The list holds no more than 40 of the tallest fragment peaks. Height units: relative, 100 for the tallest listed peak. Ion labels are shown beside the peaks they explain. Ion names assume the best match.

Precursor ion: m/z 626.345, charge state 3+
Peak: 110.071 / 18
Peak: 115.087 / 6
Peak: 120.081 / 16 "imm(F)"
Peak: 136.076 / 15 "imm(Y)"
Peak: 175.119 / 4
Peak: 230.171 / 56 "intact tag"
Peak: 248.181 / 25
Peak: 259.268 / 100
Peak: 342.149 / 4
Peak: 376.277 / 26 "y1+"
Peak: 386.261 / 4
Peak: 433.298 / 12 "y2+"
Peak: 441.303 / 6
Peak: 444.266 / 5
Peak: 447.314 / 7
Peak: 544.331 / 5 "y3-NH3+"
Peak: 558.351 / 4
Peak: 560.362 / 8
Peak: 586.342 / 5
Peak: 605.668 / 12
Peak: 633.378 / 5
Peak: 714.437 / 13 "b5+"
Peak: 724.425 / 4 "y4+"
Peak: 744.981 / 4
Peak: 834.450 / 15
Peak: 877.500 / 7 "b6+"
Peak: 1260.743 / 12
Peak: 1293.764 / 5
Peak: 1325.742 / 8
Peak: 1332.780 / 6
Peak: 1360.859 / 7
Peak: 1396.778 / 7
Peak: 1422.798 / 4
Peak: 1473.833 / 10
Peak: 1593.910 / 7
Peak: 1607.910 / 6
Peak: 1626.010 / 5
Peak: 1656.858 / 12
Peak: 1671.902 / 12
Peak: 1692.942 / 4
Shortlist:
* [+229.1629]-SLIGNYFEYQGK[+229.1629] - fairly confident
Modifications: a TMT 6/10/11-plex tag on the N-terminus and a TMT 6/10/11-plex tag on K12
Elemental formula: C82[13C]8H135N17[15N]2O24
Monoisotopic mass: 1876.0136 Da
Intensity explained: 31%
Bond coverage: 5 of 11
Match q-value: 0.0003
Source protein: tRNA hydroxylation protein P2 (trhP2, O32035)
Location: 175-186
Measured neutral mass: 1876.013 Da

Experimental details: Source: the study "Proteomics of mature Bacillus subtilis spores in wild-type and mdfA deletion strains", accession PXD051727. Species of origin: Bacillus subtilis PY79. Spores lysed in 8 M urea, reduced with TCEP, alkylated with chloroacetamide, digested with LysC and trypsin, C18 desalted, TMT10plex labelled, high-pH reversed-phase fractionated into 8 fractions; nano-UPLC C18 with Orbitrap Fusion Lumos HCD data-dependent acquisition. Sample conditions: strain: PY79; material: mature spores; extract: high pH reversed-phase peptide fraction; fraction: 6. The digestion used trypsin.